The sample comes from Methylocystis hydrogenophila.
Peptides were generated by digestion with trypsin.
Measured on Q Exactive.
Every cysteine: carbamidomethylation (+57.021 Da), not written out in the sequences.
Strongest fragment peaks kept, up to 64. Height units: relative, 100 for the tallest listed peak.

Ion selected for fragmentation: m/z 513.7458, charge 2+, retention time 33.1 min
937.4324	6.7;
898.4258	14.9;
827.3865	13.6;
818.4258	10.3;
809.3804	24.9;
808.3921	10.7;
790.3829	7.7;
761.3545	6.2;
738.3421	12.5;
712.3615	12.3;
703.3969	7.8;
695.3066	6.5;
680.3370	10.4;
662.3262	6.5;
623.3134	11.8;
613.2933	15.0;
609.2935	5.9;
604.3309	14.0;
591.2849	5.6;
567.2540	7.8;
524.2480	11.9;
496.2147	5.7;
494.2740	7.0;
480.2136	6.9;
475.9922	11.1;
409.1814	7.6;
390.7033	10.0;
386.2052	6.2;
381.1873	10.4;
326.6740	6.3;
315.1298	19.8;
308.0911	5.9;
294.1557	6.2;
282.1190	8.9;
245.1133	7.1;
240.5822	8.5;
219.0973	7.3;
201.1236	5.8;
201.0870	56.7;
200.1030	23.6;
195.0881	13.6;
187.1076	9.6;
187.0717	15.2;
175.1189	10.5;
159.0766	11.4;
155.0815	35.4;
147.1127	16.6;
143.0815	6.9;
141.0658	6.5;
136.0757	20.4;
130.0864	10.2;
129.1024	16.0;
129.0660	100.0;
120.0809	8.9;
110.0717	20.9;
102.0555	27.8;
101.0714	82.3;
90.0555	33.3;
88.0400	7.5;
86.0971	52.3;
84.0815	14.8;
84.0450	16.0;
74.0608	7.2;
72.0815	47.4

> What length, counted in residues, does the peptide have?
The peptide has 11 residues.

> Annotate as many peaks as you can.
72.0815 (immonium V), 84.0450 (immonium E-H2O), 86.0971 (immonium L/I), 88.0400 (immonium D), 90.0555 (y1+), 101.0714 (a2+), 102.0555 (immonium E), 110.0717 (immonium H), 129.0660 (b2+), 143.0815 (internal-AA), 159.0766 (internal-AD-CO), 187.0717 (internal-AD), 195.0881 (internal-GH), 200.1030 (b3+), 201.0870 (y2-H2O+), 201.1236 (internal-SL), 219.0973 (y2+), 282.1190 (internal-GHS), 294.1557 (internal-VGH), 315.1298 (b4+), 381.1873 (internal-VGHS), 409.1814 (internal-DVGH), 613.2933 (y6+), 695.3066 (b8+), 712.3615 (y7+), 790.3829 (b9-H2O+), 808.3921 (b9+), 809.3804 (y8-H2O+), 827.3865 (y8+), 898.4258 (y9+), 937.4324 (b10+)

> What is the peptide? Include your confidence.
GAADVGHSLEA (almost certain, 99%)

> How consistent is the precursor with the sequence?
The calculated value is m/z 513.7462, and the resulting error is -0.7 ppm.

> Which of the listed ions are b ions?
b2, b3, b4, b8, b9 and b10.

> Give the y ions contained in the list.
y1, y2, y6, y7, y8 and y9.

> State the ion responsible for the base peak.
The signal at m/z 129.0660 is annotated b2+: the first 2 residues (GA), charge 1+.